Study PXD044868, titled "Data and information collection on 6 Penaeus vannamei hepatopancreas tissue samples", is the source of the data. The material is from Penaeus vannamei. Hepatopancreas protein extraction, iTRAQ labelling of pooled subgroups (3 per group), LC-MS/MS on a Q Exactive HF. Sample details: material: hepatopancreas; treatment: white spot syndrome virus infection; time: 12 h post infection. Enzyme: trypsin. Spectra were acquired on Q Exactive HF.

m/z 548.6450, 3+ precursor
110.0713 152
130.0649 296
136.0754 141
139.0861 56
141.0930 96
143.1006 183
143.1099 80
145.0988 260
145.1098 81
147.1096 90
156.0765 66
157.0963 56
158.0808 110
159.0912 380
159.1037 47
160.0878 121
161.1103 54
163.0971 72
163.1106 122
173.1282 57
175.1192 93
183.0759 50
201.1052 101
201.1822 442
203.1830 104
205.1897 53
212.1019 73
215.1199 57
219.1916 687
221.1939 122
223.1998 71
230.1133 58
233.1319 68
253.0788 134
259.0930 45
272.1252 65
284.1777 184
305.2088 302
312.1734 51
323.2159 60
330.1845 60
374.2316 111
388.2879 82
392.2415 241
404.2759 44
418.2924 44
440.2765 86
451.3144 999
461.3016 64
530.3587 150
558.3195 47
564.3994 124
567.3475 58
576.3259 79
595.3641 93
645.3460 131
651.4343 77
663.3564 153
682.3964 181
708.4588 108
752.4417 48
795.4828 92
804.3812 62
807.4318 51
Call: (itraq8)-SPSSWSGSIK(itraq8) [high, 99%]
Modified residues: an iTRAQ 8-plex tag on the N-terminus and an iTRAQ 8-plex tag on K10 | Formula: C59[13C]14H118N18[15N]2O22 | Matched intensity: 33%
Labelled peaks: {"imm. W": 159.09, "tag ion": 305.21, "b1": 392.24, "y1": 451.31, "a2": 461.30, "b3-18": 558.32, "y2": 564.40, "b3": 576.33, "b4-18": 645.35, "y3": 651.43, "b4": 663.36, "y4": 708.46, "y5": 795.48}